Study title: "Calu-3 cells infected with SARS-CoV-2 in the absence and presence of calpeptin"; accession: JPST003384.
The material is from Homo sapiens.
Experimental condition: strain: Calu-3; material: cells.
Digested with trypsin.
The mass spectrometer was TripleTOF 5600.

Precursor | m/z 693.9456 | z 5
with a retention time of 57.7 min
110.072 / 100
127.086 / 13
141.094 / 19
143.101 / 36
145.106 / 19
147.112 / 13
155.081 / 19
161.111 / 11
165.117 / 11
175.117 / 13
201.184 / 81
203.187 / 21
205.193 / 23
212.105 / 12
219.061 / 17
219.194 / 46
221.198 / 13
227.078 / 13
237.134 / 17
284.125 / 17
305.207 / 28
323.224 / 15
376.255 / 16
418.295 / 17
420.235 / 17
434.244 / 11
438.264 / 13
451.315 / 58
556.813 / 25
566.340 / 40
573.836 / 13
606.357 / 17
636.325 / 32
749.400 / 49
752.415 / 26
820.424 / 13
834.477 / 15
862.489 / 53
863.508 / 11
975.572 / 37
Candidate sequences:
1. [iTRAQ8plex]-DSELLIHVFPC[Methylthio]VPERPGMPC[Methylthio]PGEDK[iTRAQ8plex] - 90%
Mods: an iTRAQ 8-plex tag on the N-terminus, methylthio (MMTS) blocking on C11, methylthio (MMTS) blocking on C20 and an iTRAQ 8-plex tag on K25
Molecular formula: C137[13C]14H241N37[15N]2O43S5
Calculated monoisotopic mass: 3464.6884 Da
Share of listed intensity explained: 51%
From protein: Protein kinase C iota type (PRKCI, P41743)
Labelled peaks: immonium H (110.07); int(PG-CO) (127.09); int(PG) (155.08); int(HV) (237.13); int(PGE) (284.13); b1 (420.24); y1 (451.32); b7++ (556.81); y2 (566.34); b8++ (606.36); b3 (636.33); b4 (749.40); y4 (752.42); b5 (862.49); b6 (975.57)